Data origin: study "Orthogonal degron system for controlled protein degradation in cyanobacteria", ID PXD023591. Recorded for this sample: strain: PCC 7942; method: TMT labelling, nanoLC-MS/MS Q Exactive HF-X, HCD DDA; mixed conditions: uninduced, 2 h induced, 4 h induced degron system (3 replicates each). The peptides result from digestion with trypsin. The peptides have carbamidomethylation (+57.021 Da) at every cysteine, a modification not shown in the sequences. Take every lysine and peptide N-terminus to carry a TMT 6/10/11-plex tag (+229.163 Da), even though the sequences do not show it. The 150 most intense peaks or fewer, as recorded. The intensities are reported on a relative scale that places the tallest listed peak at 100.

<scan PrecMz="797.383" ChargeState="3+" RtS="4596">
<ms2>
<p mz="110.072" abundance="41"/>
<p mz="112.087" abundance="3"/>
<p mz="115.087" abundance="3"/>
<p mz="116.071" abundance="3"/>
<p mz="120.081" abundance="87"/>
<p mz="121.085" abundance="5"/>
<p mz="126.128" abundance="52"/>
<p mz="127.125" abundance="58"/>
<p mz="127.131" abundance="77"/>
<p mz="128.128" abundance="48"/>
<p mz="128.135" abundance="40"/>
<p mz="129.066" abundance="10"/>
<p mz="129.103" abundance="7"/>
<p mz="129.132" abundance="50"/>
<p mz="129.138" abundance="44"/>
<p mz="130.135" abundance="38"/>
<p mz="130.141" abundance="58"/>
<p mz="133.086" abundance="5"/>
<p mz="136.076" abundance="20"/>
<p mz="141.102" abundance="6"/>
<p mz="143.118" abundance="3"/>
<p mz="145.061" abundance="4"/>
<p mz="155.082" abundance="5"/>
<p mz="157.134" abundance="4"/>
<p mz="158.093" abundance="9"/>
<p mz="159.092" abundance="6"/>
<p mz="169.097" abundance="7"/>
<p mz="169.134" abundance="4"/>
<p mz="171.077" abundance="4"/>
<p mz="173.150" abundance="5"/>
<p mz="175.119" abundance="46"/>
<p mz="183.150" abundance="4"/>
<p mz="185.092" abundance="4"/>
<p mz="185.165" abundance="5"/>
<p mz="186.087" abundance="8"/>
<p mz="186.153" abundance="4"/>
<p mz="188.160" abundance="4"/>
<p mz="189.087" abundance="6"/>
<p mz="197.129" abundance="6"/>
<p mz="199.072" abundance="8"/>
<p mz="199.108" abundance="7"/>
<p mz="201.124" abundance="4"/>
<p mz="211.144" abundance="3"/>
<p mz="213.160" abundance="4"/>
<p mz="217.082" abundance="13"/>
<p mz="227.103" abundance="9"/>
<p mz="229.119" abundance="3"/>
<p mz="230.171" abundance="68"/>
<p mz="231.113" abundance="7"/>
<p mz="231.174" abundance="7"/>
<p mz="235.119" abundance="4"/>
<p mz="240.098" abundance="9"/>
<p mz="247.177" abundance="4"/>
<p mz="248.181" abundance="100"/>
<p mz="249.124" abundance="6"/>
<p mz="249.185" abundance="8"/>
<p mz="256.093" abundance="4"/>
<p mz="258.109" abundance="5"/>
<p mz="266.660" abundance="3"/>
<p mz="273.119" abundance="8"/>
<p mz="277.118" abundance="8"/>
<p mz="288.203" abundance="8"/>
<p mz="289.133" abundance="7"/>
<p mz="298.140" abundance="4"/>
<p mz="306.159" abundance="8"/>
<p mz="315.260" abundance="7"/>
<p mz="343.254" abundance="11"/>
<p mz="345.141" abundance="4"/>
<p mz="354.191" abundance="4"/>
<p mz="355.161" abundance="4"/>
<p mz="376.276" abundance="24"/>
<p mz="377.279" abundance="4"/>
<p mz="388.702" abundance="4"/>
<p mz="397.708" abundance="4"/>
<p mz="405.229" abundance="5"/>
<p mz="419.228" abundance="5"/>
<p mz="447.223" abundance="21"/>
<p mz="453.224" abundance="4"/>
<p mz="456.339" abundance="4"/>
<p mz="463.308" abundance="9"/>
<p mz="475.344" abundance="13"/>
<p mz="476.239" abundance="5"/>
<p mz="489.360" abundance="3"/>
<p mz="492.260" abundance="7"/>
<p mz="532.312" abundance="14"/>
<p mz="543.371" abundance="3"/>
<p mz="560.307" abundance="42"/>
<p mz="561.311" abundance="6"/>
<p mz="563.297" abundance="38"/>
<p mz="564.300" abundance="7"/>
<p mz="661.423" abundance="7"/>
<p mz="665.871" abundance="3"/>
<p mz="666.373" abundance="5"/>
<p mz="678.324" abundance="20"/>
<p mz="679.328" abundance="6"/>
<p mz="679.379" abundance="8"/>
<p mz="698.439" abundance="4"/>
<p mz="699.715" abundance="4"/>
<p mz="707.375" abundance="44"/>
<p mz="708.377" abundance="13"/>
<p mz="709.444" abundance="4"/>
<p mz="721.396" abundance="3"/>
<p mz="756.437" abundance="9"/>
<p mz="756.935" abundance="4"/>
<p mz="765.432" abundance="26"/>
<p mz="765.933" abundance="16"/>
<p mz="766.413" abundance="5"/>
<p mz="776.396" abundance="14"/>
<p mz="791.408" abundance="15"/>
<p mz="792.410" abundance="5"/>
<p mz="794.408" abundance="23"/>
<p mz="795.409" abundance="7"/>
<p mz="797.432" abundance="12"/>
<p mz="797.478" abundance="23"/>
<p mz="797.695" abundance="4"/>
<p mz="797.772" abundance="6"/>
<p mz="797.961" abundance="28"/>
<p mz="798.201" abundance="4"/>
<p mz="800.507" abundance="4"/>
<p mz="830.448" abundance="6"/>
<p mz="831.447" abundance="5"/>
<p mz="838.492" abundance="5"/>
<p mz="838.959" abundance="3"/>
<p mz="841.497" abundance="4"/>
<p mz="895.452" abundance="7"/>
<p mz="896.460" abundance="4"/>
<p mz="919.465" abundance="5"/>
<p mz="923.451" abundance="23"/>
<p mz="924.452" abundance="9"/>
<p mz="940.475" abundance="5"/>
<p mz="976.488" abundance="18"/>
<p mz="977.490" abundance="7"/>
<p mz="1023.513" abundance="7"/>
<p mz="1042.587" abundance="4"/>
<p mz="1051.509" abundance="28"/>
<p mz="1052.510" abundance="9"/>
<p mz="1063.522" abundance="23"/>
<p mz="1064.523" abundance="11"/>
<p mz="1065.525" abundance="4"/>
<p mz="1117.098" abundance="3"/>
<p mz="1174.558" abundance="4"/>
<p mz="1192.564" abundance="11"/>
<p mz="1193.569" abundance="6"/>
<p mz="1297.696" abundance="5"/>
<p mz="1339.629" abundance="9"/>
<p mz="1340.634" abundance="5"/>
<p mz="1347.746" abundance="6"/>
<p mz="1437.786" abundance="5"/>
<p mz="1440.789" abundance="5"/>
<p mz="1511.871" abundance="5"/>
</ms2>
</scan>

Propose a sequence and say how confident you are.
GCLFSEQFESGQLDASVMR, probability 99%

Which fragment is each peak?
* 120.08 = immonium F
* 127.13 = reporter ion
* 230.17 = whole tag
* 130.14 = reporter ion
* 127.13 = reporter ion
* 126.13 = reporter ion
* 129.13 = reporter ion
* 128.13 = reporter ion
* 175.12 = y1
* 707.38 = b4
* 129.14 = reporter ion
* 560.31 = b3
* 128.14 = reporter ion
* 130.14 = reporter ion
* 563.30 = y5
* 1051.51 = b7
* 1063.52 = y10
* 923.45 = b6
* 794.41 = b5
* 447.22 = b2
* 678.32 = y6
* 976.49 = y9
* 791.41 = y7
* 532.31 = a3
* 776.40 = b5-H2O
* 708.38 = b4+i
* 217.08 = int(SE)
* 1192.56 = y11
* 1064.52 = y10+i
* 924.45 = b6+i
* 158.09 = y1-NH3
* 1052.51 = b7+i
* 240.10 = int(EQ-H2O)
* 1339.63 = y12
* 273.12 = int(SGQ)
* 679.38 = a4
* 199.07 = int(SE-H2O)
* 306.16 = y2
* 277.12 = int(FE)
* 186.09 = int(GQ)
* 977.49 = y9+i
* 1023.51 = a7
* 895.45 = a6
* 564.30 = y5+i
* 231.17 = whole tag+i
* 289.13 = y2-NH3
* 492.26 = y4
* 795.41 = b5+i
* 1193.57 = y11+i
* 189.09 = int(SE-CO)
* 561.31 = b3+i
* 679.33 = y6+i
* 249.12 = int(FE-CO)
* 1340.63 = y12+i
* 792.41 = y7+i
* 121.09 = immonium F+i
* 405.23 = y3
* 919.47 = y8
* 258.11 = int(EQ)
* 419.23 = a2
* 766.41 = a5
* 896.46 = a6+i
* 1174.56 = y11-H2O
* 1065.53 = y10+2i
* 145.06 = int(SG)
* 345.14 = int(SEQ)
* 201.12 = int(LD-CO)
* 229.12 = int(LD)
* 112.09 = immonium R-NH3

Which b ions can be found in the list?
b2, b3, b4, b5, b6 and b7.

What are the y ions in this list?
y1, y2, y3, y4, y5, y6, y7, y8, y9, y10, y11 and y12.

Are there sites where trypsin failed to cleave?
Missed sites: 0.

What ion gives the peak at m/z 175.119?
mz=175.119; ion=y1; description=the last residue (R), charge 1+